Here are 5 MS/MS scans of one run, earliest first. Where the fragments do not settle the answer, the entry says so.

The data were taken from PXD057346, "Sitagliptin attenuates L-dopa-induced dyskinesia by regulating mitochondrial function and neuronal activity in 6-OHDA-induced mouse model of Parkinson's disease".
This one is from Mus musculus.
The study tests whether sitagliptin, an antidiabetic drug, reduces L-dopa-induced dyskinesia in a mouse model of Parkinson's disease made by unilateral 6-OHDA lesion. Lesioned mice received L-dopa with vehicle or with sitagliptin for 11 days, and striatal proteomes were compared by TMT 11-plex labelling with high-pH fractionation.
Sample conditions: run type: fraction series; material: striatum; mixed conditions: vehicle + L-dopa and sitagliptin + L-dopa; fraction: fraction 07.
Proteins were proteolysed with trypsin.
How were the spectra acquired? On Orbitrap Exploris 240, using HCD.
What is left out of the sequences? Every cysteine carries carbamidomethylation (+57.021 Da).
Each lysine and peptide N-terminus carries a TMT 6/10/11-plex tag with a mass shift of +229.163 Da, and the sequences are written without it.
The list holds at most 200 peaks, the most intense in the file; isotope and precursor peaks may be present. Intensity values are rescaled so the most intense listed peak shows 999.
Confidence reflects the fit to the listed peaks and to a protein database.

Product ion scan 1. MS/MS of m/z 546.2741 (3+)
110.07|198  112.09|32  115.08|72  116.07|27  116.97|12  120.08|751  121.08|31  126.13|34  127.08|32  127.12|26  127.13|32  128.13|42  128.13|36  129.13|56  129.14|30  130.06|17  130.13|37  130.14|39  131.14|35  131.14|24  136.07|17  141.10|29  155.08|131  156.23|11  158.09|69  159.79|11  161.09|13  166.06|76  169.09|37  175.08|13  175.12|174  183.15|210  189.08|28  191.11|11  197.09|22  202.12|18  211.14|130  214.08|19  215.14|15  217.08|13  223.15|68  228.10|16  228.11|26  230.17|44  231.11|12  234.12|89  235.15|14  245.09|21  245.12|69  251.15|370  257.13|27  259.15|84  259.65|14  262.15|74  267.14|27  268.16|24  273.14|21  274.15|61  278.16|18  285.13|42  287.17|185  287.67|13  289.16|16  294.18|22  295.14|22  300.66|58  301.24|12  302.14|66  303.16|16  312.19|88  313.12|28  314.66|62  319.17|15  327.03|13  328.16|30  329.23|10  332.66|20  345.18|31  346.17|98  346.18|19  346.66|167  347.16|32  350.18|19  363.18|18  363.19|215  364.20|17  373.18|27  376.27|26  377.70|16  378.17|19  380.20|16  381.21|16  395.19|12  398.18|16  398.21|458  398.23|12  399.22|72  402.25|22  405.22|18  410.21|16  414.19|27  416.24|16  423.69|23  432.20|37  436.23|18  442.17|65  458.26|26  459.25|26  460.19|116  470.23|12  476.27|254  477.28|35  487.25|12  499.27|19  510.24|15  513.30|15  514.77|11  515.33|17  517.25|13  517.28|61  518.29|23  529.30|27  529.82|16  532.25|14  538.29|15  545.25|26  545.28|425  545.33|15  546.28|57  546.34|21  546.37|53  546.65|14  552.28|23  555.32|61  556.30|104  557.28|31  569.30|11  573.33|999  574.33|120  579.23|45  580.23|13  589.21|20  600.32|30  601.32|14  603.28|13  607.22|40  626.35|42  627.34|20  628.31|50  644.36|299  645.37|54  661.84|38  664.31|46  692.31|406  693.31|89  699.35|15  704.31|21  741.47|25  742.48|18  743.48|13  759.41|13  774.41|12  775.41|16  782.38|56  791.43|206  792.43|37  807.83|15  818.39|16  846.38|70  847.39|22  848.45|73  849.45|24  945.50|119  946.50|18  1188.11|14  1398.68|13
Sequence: unassigned

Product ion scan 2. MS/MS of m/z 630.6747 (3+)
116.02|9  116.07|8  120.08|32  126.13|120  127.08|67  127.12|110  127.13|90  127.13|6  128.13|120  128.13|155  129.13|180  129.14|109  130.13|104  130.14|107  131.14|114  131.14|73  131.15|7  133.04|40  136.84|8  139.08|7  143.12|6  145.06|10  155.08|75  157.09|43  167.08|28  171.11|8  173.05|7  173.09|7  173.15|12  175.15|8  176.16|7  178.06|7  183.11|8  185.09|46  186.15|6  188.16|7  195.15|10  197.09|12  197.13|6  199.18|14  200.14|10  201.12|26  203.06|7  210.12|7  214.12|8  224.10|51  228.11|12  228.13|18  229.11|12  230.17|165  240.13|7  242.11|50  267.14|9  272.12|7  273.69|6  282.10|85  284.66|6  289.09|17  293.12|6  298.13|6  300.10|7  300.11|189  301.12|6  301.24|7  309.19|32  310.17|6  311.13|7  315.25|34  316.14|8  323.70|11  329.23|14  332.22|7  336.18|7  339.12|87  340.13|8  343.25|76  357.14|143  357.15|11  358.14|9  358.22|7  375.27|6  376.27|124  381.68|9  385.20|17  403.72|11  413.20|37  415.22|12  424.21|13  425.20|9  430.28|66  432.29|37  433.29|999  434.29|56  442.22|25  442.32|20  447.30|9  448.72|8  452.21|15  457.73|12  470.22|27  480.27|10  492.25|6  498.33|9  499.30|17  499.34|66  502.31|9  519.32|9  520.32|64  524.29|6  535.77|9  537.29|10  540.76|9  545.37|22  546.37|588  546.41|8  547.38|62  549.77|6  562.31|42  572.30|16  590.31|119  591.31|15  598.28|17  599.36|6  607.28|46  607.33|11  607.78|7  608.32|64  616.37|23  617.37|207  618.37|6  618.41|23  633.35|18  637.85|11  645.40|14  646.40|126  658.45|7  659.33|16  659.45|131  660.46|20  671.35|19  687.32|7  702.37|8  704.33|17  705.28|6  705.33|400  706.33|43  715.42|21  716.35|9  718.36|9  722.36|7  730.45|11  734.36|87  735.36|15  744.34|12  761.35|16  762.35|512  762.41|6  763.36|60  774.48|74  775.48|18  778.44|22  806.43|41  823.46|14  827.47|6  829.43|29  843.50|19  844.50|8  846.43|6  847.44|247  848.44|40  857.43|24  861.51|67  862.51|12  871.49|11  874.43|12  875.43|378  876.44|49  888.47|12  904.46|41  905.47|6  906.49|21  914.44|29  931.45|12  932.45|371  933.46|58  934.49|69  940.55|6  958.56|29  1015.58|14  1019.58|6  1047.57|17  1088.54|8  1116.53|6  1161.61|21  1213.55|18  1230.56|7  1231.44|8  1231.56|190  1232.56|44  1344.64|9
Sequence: STPTINLQEDWK (very low)
Identified fragments:
mz,ion
126.13,reporter ion
127.12,reporter ion
127.13,reporter ion
127.13,reporter ion
128.13,reporter ion
128.13,reporter ion
129.13,reporter ion
129.14,reporter ion
130.13,reporter ion
130.14,reporter ion
131.14,reporter ion
131.14,reporter ion
131.15,reporter ion
376.27,y1
403.72,y4++
524.29,y6++
572.30,y7-H2O++
637.85,y8++
778.44,y11-H2O++
806.43,y4
934.49,y5
1047.57,y6
1161.61,y7

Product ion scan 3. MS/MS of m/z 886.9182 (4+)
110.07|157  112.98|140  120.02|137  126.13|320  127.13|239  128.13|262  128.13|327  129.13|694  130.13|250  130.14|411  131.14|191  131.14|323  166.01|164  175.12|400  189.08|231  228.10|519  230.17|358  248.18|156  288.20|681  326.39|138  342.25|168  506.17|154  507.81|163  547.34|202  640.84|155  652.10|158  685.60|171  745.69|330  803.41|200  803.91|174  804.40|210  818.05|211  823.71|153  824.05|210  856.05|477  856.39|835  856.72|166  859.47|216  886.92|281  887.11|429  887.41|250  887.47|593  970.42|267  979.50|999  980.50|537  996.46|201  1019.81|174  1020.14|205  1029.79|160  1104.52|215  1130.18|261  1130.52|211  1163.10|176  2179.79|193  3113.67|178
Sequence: no reliable match

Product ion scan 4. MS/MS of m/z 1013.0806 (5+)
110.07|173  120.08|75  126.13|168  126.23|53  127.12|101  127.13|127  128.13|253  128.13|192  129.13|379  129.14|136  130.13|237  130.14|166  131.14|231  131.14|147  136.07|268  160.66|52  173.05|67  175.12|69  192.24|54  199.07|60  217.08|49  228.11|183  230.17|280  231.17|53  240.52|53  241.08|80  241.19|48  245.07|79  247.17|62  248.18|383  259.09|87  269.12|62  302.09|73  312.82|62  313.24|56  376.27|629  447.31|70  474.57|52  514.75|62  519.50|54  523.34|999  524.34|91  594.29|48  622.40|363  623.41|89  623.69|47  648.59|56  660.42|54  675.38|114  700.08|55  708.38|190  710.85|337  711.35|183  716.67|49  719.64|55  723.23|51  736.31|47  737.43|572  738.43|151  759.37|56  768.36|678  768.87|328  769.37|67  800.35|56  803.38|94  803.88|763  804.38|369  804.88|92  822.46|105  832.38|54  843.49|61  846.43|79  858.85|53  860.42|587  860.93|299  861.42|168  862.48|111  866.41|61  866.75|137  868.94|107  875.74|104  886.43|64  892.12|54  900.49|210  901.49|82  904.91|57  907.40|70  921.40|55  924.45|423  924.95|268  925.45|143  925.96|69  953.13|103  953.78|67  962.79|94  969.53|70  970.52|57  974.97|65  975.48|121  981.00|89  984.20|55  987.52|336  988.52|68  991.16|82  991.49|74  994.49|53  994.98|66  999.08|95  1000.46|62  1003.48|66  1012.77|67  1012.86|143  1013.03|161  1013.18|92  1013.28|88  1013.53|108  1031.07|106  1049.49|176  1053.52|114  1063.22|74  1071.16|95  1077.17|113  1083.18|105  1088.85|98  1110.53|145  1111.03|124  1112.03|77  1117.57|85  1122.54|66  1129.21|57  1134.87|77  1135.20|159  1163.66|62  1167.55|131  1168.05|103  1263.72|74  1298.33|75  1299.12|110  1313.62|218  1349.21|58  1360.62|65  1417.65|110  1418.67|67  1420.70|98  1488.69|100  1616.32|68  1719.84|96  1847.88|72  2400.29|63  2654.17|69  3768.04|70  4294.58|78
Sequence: no confident match

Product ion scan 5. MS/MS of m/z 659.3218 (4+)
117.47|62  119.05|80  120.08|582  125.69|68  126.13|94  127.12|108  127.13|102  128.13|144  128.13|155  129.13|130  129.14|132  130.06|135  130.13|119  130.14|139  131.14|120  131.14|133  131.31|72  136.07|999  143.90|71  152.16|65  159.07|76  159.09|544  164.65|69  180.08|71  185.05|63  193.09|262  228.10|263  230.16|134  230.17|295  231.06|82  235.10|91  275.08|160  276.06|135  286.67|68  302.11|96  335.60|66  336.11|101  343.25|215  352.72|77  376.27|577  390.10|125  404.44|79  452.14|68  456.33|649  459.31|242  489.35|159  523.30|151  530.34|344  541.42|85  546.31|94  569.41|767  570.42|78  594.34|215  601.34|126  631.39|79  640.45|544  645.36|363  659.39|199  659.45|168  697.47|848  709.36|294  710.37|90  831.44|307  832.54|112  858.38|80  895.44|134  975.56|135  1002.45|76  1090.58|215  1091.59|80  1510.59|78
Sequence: no reliable match